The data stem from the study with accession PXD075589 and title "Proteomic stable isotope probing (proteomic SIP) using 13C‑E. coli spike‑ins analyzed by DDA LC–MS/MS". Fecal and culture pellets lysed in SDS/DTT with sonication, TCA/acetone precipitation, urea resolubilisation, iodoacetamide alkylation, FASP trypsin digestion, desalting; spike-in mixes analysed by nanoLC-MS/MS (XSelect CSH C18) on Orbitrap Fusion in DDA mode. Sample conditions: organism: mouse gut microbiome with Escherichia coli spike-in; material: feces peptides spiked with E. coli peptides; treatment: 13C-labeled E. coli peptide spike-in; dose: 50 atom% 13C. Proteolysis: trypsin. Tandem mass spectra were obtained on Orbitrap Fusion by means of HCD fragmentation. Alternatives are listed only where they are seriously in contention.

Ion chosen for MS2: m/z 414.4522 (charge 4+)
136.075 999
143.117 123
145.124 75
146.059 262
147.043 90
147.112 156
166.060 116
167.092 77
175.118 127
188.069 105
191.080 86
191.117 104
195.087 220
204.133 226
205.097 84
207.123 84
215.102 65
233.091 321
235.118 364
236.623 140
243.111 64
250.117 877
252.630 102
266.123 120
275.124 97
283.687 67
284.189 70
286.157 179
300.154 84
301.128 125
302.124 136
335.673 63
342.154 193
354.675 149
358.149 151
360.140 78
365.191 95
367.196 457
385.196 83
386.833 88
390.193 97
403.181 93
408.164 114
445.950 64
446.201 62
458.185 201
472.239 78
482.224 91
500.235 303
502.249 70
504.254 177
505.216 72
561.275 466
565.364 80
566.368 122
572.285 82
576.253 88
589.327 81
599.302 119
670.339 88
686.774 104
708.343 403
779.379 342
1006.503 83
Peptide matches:
#1 NYPHHGAVAFGHYGK	confident, 99%
PTMs: none | Monoisotopic mass: 1653.7801 Da | Precursor error: -0.2 ppm | Share of listed intensity explained: 64%
Fragment assignments: 136.075 = Y immonium; 147.112 = y1; 167.092 = internal HG-CO; 195.087 = internal HG; 204.133 = y2; 205.097 = internal FG; 207.123 = internal PH-CO; 235.118 = internal PH; 250.117 = a2; 252.630 = y4++; 266.123 = internal HGA; 275.124 = internal HH; 301.128 = internal HY; 342.154 = internal FGH; 354.675 = y6++; 358.149 = internal GHY; 365.191 = internal HGAV; 367.196 = y3; 390.193 = y7++; 403.181 = internal HHGA; 500.235 = internal PHHGA; 504.254 = y4; 505.216 = internal FGHY; 561.275 = y5; 572.285 = y11++; 599.302 = internal PHHGAV; 708.343 = y6; 779.379 = y7; 1006.503 = y10